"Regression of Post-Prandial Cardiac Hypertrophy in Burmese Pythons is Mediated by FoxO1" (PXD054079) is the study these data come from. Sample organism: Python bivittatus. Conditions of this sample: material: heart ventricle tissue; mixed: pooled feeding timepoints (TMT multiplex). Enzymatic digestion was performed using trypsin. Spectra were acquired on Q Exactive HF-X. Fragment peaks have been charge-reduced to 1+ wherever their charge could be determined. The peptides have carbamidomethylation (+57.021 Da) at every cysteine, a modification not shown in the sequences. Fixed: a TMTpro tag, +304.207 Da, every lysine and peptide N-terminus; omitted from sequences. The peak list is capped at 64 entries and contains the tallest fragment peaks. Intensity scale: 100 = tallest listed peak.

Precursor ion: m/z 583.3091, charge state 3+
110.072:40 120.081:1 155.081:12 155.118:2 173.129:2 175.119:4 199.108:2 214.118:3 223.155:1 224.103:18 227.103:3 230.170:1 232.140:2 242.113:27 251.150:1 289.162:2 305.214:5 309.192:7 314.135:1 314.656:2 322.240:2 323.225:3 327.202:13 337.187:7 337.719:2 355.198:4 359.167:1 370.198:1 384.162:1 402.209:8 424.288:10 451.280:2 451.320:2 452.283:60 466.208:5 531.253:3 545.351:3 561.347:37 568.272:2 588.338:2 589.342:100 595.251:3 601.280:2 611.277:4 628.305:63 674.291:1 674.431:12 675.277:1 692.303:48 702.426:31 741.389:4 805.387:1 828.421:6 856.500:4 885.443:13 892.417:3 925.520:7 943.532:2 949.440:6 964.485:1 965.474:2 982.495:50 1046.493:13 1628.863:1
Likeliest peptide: FHLPGSIPESM(+15.99)GR
Assignment confidence: near certain
PTMs: oxidation on M11; Elemental formula: C71[13C]7H123N19[15N]2O22S; Calculated monoisotopic mass: 1746.9048 Da; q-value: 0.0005; Protein match: Rab GDP dissociation inhibitor (GDI2, A0A9F3QTF2); Taxon: Python bivittatus
Labelled peaks:
110.072 40 H immonium
120.081 1 F immonium
155.081 12 int. PG
155.118 2 n/a
173.129 2 n/a
175.119 4 y1
199.108 2 int. PE-CO
214.118 3 n/a
223.155 1 int. HL-CO
224.103 18 int. PGS-H2O
227.103 3 int. PE
230.170 1 n/a
232.140 2 y2
242.113 27 int. PGS
251.150 1 int. HL
289.162 2 n/a
305.214 5 cleaved tag
309.192 7 n/a
314.135 1 int. PES
314.656 2 n/a
322.240 2 n/a
323.225 3 n/a
327.202 13 n/a
337.187 7 n/a
337.719 2 n/a
355.198 4 int. LPGS
359.167 1 n/a
370.198 1 n/a
384.162 1 n/a
402.209 8 y4-CH4SO
424.288 10 a1
451.280 2 n/a
451.320 2 n/a
452.283 60 b1
466.208 5 y4
531.253 3 y5-CH4SO
545.351 3 n/a
561.347 37 a2
568.272 2 n/a
588.338 2 n/a
589.342 100 b2
595.251 3 y5
601.280 2 n/a
611.277 4 n/a
628.305 63 y6-CH4SO
674.291 1 y6-H2O
674.431 12 a3
675.277 1 y6-NH3
692.303 48 y6
702.426 31 b3
741.389 4 y7-CH4SO
805.387 1 y7
828.421 6 y8-CH4SO
856.500 4 b5
885.443 13 y9-CH4SO
892.417 3 y8
925.520 7 b6-H2O
943.532 2 b6
949.440 6 y9
964.485 1 n/a
965.474 2 n/a
982.495 50 y10-CH4SO
1046.493 13 y10
1628.863 1 n/a